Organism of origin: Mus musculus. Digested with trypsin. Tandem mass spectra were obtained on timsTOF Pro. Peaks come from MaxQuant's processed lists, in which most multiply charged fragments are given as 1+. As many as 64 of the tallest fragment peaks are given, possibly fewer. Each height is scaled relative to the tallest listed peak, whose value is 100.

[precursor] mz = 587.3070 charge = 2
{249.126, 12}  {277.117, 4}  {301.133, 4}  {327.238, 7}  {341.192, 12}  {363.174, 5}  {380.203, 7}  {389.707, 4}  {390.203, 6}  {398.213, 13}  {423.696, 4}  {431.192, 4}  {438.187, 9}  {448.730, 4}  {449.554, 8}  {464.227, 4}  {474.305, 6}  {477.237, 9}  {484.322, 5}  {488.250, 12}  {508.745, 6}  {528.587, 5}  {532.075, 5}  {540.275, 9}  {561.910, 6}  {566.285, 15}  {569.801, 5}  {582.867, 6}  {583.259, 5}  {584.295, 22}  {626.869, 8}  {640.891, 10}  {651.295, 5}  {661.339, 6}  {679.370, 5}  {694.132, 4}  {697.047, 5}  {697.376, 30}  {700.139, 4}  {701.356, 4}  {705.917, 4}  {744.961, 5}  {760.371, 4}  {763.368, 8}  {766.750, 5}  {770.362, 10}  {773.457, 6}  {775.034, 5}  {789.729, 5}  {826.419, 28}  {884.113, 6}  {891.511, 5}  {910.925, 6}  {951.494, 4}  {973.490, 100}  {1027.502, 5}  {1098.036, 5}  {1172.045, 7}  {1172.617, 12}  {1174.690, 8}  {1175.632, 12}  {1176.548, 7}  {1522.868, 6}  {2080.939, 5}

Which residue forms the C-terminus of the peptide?
That is lysine (K).

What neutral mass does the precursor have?
First m/z − 1.00728, then × 2: 1172.599 Da.

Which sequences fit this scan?
SIFELWGHGK
How sure: confident, 99%
Could also be: none

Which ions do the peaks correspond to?
y3 341.192, y4 398.213, y5 584.295, y6 697.376, y7 826.419, y8 973.490, b4 477.237, b9 1027.502, y4-H2O 380.203, internal IFE 390.203, internal WGHG 438.187

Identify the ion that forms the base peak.
The peak at m/z 973.490 is the ion y8, which here means the last 8 residues (FELWGHGK), charge 1+.

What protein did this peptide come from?
tRNA (guanine(10)-N(2))-methyltransferase TRMT11 (Trmt11, Q9CWH5), residues 72 to 81.